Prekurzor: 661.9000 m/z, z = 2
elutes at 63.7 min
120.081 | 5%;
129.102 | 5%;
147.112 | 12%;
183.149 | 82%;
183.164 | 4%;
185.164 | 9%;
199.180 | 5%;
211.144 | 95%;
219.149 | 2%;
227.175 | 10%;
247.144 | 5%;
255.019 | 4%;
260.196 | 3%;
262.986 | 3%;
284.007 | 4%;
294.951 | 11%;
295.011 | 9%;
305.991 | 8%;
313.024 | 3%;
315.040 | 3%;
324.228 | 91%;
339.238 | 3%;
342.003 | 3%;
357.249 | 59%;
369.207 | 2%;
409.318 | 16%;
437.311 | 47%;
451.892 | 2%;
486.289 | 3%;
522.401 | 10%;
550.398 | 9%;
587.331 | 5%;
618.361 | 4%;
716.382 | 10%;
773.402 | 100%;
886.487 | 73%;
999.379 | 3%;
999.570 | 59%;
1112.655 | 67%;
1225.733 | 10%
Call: PLLLLGETEPLK
Reliability: firm
Molecular formula: C62H107N13O18
Calculated mass: 1321.7857 Da
Error: -0.2 ppm
Matched intensity: 90%
Backbone bonds with an ion: 10 of 11
Observed mass: 1321.785 Da
Order not fixed by the main ion series: E7-T8
Fragment ions: {"147.112": "y1", "260.196": "y2", "357.249": "y3", "486.289": "y4", "716.382": "y6", "773.402": "y7", "886.487": "y8", "999.570": "y9", "1112.655": "y10", "1225.733": "y11", "211.144": "b2", "324.228": "b3", "437.311": "b4", "550.398": "b5", "129.102": "y1-H2O", "339.238": "y3-H2O", "183.149": "a2", "409.318": "a4", "522.401": "a5", "199.180": "int LL-CO", "227.175": "int LL"}

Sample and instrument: This sample is of Homo sapiens origin. Digestion enzyme: trypsin. The fragments were produced by HCD.